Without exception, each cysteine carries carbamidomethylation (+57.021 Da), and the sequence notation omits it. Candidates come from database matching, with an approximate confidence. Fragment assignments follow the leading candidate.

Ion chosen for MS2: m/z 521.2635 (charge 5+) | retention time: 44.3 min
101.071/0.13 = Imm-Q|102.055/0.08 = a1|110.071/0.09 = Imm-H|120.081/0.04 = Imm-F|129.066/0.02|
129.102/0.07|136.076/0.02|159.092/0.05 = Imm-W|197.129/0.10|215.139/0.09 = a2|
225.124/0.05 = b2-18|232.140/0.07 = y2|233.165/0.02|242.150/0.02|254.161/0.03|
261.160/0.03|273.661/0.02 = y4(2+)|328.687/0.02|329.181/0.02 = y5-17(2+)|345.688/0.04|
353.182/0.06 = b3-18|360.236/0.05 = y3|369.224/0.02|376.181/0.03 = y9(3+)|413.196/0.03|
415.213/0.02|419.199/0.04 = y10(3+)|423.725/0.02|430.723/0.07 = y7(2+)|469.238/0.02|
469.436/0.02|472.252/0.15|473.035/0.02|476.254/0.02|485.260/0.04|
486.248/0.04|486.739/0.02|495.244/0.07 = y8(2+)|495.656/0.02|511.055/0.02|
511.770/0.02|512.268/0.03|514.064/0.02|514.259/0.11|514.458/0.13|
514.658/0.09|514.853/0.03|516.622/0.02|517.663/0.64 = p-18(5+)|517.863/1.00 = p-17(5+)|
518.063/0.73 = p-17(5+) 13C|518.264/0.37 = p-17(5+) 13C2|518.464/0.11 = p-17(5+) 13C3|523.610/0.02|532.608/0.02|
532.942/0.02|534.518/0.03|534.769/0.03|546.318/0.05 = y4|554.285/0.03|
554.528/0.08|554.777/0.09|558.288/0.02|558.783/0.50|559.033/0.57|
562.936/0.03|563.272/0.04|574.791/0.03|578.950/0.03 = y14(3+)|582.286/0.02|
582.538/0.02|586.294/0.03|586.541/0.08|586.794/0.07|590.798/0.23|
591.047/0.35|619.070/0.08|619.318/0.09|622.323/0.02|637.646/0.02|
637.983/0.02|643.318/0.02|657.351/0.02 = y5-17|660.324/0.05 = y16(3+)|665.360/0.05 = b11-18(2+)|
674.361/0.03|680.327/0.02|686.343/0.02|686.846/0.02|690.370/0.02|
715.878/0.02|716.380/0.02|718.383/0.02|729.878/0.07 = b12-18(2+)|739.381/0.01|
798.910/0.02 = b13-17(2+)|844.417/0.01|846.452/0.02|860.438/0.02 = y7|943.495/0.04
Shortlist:
#1 ELQPRPFPRPEEHEGEQWKGR	99%
Mods: none | Chemical formula: C115H172N36O34 | Calculated mass: 2601.2837 Da | Mass error: -1.0 ppm | Explained intensity: 50% | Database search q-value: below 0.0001 | Neutral mass: 2601.281 Da

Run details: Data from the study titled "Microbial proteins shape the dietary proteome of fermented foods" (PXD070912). Recorded for this sample: material: tempeh; extract: SDS lysate, S-Trap tryptic peptides. The enzyme used for digestion was trypsin. Fragment spectra were generated by HCD and measured on Orbitrap Exploris 480.